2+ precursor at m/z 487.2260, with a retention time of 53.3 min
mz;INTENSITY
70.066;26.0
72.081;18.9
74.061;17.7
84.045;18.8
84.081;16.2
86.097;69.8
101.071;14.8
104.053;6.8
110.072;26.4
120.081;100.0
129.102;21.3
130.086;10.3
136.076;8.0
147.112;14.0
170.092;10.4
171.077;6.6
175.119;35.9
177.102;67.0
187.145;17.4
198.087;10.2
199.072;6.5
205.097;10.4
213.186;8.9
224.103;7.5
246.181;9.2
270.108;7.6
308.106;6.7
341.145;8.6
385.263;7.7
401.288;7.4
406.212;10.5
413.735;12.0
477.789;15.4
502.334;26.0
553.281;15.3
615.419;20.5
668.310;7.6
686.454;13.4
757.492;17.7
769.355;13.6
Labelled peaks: y1 +K (147.112) | y2 +V (246.181) | y3 +C(cam) (406.212) | y4 +F (553.281) | y5 +D (668.310) | y6 +T (769.355) | b2 +GF (205.097) | y1-H2O (129.102) | y1-NH3 (130.086) | a2 (177.102) | imm. V (72.081) | imm. T (74.061) | imm. K-NH3 (84.081) | imm. F (120.081)
Suggested sequence: GFTDFC(cam)VK
Confidence: 99%
Monoisotopic mass: 972.4375 Da | Precursor error: -0.1 ppm | Explained intensity: 44% | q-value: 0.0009
Further peaks fit a co-eluting peptide: QSAALTLLR, 2+, precursor 486.80. Ions: y1 (175.119) | y3 (401.288) | y4 (502.334) | y5 (615.419) | y6 (686.454) | y7 (757.492)

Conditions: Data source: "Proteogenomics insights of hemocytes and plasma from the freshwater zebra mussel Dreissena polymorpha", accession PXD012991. Source organism: Dreissena polymorpha. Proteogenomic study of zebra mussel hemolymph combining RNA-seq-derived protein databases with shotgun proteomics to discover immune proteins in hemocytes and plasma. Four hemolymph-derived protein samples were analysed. Digestion: trypsin. The mass spectrometer used for acquisition was Q Exactive.